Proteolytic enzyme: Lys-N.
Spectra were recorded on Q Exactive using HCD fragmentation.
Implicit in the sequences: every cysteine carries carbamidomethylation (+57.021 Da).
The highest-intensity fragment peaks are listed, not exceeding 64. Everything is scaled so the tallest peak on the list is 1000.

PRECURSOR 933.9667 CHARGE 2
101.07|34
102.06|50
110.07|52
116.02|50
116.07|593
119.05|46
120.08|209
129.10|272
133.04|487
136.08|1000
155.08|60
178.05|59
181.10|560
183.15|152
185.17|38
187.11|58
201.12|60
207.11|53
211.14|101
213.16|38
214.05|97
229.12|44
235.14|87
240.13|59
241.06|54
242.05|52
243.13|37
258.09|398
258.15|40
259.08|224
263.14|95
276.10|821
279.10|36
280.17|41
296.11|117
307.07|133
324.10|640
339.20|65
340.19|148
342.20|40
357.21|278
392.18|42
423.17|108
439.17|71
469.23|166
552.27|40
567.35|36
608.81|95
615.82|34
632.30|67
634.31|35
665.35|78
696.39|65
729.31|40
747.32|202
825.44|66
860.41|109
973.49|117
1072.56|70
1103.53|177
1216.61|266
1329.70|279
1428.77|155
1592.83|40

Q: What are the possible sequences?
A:
1. KEVPLEEYDLLVYCP (confident)

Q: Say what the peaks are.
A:
m/z 102.06: immonium E
m/z 116.07: y(1)
m/z 133.04: immonium C(cam)
m/z 136.08: immonium Y
m/z 183.15: internal PL-CO
m/z 185.17: internal LV-CO
m/z 201.12: internal EV-CO
m/z 211.14: internal PL
m/z 213.16: internal LV
m/z 229.12: internal EV
m/z 235.14: internal VY-CO
m/z 240.13: b(2)-H2O
m/z 243.13: internal LE
m/z 258.09: y(2)-H2O
m/z 258.15: b(2)
m/z 263.14: internal VY
m/z 276.10: y(2)
m/z 279.10: internal YD
m/z 296.11: internal YC-CO
m/z 324.10: internal YC
m/z 339.20: b(3)-H2O
m/z 340.19: b(3)-NH3
m/z 342.20: internal DLL
m/z 357.21: b(3)
m/z 392.18: internal YDL
m/z 423.17: internal VYC
m/z 439.17: y(3)
m/z 469.23: internal PLEE
m/z 552.27: b(9) 2+
m/z 567.35: b(5)
m/z 608.81: b(10) 2+
m/z 632.30: internal PLEEY
m/z 665.35: b(11) 2+
m/z 696.39: b(6)
m/z 747.32: internal PLEEYD
m/z 825.44: b(7)
m/z 1103.53: b(9)
m/z 1216.61: b(10)
m/z 1329.70: b(11)
m/z 1428.77: b(12)